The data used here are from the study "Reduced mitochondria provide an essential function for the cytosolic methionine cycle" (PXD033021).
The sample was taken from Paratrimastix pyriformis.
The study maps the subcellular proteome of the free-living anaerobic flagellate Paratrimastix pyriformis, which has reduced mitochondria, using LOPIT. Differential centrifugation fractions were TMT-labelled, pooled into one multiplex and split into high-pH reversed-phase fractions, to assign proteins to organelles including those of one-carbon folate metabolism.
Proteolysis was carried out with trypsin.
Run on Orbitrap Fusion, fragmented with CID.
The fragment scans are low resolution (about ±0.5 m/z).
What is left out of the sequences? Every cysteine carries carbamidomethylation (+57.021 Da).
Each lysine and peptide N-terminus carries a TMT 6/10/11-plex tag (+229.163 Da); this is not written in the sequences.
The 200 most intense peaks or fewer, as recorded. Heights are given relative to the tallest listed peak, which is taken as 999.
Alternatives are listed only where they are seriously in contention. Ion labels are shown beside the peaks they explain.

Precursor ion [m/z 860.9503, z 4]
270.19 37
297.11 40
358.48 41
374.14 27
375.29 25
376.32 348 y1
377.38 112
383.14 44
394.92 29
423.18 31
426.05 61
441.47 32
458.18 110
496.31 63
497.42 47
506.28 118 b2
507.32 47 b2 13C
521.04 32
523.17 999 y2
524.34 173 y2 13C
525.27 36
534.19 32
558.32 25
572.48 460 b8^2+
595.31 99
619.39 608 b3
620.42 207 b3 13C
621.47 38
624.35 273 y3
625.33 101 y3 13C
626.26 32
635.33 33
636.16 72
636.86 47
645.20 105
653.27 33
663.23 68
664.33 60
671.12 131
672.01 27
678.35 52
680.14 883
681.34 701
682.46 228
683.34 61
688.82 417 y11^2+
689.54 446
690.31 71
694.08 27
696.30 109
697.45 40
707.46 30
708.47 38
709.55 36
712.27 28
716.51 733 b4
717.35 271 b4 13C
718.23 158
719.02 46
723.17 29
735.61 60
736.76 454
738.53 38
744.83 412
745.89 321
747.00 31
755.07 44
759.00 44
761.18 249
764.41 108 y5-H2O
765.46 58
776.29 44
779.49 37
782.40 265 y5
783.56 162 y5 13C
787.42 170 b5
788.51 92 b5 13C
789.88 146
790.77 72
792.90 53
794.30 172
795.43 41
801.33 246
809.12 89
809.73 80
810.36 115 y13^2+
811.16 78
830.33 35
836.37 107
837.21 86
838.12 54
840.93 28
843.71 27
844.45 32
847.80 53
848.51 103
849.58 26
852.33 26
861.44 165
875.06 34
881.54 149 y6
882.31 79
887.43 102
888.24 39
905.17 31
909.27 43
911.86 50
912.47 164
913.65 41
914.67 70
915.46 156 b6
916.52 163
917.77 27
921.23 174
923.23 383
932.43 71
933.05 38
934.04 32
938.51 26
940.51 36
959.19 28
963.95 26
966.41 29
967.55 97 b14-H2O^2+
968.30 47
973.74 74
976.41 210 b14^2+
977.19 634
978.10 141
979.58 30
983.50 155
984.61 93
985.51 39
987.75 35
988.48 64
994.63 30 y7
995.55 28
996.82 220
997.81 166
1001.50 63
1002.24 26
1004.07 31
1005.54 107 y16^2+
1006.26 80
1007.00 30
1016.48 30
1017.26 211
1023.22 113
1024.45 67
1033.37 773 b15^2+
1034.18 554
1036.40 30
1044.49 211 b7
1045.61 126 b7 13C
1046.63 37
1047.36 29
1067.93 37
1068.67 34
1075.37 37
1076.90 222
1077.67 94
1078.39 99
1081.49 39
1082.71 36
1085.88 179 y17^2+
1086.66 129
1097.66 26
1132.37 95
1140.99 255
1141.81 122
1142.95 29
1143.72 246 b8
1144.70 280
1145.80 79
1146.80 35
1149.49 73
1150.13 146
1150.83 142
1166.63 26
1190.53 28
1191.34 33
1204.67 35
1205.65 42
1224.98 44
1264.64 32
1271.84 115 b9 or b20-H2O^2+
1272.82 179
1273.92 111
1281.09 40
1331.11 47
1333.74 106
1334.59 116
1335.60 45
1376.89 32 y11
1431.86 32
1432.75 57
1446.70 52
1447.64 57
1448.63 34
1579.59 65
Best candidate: FELPAQEVQCFDEELPGDLLVTGTFK (0.99)
Chemical formula: C151[13C]8H244N32[15N]2O48S | Precursor error: +2.7 ppm | Bonds covered: 18 of 25 | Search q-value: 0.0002 | Protein: Emp24/gp25L/p24 family protein (PAPYR_7325, A0ABQ8UFQ6) | Precursor neutral mass: 3439.772 Da | Order taken from the database: F1-E2, F11-E13, P16-L19, T22-G23